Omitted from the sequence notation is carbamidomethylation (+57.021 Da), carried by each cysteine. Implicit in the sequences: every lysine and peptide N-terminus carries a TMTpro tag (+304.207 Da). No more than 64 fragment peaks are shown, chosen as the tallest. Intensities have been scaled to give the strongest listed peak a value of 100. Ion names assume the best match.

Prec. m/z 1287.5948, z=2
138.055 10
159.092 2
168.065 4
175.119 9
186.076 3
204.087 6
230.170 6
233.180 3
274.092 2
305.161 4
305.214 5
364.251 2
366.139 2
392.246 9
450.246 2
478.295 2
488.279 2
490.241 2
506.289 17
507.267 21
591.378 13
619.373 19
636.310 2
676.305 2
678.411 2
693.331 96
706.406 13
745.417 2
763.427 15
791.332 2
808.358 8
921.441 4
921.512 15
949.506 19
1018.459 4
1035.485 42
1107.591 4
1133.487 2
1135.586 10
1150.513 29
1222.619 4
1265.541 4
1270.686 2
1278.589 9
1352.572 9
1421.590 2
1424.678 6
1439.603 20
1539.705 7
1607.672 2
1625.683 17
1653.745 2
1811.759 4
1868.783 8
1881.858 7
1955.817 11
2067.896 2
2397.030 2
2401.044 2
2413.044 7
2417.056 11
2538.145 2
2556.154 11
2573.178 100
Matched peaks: 175.119 y1 +R | 450.246 y4 +GAF | 507.267 y5 +G | 636.310 y6 +E | 693.331 y7 +G | 808.358 y8 +D | 921.441 y9 +L | 1035.485 y10 +N | 1150.513 y11 +D | 1265.541 y12 +D | 1352.572 y13 +S | 1439.603 y14 +S | 1625.683 y15 +W | 1811.759 y16 +W | 1868.783 y17 +G | 1955.817 y18 +S | 392.246 b1 +S | 506.289 b2 +N | 619.373 b3 +I | 706.406 b4 +S | 763.427 b5 +G | 949.506 b6 +W | 1135.586 b7 +W | 1222.619 b8 +S | 1424.678 b10 +SD | 1539.705 b11 +D | 1653.745 b12 +N | 1881.858 b14 +LD | 305.161 y2-17 | 490.241 y5-17 | 676.305 y7-17 | 791.332 y8-17 | 1018.459 y10-17 | 1133.487 y11-17 | 1421.590 y14-18 | 1607.672 y15-18 | 488.279 b2-18 | 745.417 b5-18 | 364.251 a1 | 478.295 a2 | 591.378 a3 | 678.411 a4 | 921.512 a6 | 1107.591 a7 | 1278.589 parent-18(2+) | 159.092 imm W | 305.214 whole tag
Peptide call: SNISGWWSSDDNLDGEGGAFR
Estimated confidence: 99%
Chemical formula: C105[13C]7H161N29[15N]2O39
Bond coverage: 18 of 20
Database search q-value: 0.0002
Protein's organism: Rattus norvegicus
Residues whose order the peaks leave open: G18-F20

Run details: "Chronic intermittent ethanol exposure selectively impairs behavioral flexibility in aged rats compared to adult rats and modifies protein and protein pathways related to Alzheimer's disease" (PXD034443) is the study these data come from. Origin (species): Rattus norvegicus. Recorded for this sample: material: hippocampus; time: young adult (8 weeks old at start); tmt mix: ethanol gavage and water gavage rats; fraction: 21. Digestion of the proteins employed trypsin. The mass spectrometer used for acquisition was Q Exactive HF.